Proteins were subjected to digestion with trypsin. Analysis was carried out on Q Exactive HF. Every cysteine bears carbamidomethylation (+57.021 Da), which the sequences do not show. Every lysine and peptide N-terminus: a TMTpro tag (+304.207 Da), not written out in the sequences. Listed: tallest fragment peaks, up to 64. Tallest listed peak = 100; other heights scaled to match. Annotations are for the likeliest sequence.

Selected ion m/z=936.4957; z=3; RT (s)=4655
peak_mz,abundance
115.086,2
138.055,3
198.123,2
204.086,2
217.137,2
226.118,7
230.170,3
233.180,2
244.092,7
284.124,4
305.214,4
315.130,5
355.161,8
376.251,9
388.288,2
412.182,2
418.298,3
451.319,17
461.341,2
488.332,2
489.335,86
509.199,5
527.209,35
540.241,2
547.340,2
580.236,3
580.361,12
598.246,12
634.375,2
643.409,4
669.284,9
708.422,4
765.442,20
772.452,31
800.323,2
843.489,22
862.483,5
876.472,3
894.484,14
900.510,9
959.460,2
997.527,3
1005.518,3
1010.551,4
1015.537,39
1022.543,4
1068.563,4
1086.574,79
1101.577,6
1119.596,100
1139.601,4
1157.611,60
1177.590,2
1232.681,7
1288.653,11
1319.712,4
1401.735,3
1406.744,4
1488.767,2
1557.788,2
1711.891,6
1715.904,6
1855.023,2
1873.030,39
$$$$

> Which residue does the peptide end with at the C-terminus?
Lysine, K.

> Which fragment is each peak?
{"198.123": "PQ-CO internal", "226.118": "PQ internal", "244.092": "AGD internal", "284.124": "PGE internal", "305.214": "whole tag", "315.130": "QEG internal", "355.161": "PQE internal", "376.251": "b1", "412.182": "PQEG internal", "451.319": "y1", "461.341": "a2", "489.335": "b2", "527.209": "PGEAGD internal", "540.241": "PQEGQ internal", "580.361": "y2", "643.409": "b4", "669.284": "PQEGQE internal", "708.422": "y3", "765.442": "y4", "772.452": "b5", "843.489": "b6", "876.472": "y5-H2O", "894.484": "y5", "900.510": "b7", "997.527": "b8-H2O", "1005.518": "y6-NH3", "1015.537": "b8", "1022.543": "y6", "1068.563": "b9-H2O", "1086.574": "b9", "1101.577": "y7-H2O", "1119.596": "y7", "1139.601": "b10-H2O", "1157.611": "b10", "1232.681": "y8", "1288.653": "b11", "1319.712": "y9", "1401.735": "b12", "1406.744": "y10", "1488.767": "b13", "1557.788": "b14-H2O"}

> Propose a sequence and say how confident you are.
  AIPGEAGDAAMLSSLPQEGQEK (99%)

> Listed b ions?
b1, b2, b4, b5, b6, b7, b8, b9, b10, b11, b12 and b13.